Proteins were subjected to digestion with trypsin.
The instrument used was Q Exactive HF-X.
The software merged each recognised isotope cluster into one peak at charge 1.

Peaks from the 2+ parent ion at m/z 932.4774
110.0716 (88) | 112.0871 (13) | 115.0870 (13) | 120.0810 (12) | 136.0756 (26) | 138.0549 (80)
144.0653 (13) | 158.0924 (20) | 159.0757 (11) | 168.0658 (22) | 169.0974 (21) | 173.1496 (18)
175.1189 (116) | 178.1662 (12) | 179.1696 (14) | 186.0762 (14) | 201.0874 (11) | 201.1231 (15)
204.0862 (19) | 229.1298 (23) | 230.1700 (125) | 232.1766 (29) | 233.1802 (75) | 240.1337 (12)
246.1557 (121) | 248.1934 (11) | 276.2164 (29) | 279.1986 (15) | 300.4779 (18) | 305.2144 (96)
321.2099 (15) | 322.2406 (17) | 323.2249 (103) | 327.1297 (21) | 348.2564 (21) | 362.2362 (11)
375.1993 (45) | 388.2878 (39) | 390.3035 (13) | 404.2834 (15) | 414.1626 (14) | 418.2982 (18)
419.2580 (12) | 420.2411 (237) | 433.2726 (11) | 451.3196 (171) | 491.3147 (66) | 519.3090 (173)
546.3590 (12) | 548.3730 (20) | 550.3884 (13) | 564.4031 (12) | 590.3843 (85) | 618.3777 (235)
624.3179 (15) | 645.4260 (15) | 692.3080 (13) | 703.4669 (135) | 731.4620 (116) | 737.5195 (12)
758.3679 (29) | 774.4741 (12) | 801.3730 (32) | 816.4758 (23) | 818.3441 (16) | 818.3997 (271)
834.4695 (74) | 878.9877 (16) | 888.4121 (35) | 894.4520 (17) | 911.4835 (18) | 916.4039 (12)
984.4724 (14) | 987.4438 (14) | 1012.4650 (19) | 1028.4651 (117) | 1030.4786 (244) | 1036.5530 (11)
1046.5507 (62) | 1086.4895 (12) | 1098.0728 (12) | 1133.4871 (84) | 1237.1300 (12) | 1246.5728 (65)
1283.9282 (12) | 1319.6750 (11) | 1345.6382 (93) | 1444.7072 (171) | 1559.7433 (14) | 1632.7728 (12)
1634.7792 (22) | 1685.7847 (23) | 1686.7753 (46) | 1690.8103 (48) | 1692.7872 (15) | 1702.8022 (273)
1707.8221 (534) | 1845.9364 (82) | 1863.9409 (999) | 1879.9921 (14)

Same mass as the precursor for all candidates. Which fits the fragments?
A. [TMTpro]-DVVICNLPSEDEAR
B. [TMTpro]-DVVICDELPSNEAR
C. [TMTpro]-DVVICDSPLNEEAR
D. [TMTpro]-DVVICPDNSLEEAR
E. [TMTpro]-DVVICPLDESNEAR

Pick D, [TMTpro]-DVVICPDNSLEEAR.

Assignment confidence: confident, 99%
Marked peaks:
mz,ion
112.0871,imm R-NH3
158.0924,y1-NH3
175.1189,y1
229.1298,y2-NH3
246.1557,y2
305.2144,whole tag
327.1297,int(PDN)
375.1993,y3
414.1626,int(PDNS)
420.2411,b1
491.3147,a2
519.3090,b2
590.3843,a3
618.3777,b3
703.4669,a4
731.4620,b4
801.3730,y7-NH3
818.3997,y7
834.4695,b5
916.4039,y8-NH3
1012.4650,y9-H2O
1030.4786,y9
1046.5507,b7
1133.4871,y10
1246.5728,y11
1345.6382,y12
1444.7072,y13
1863.9409,prec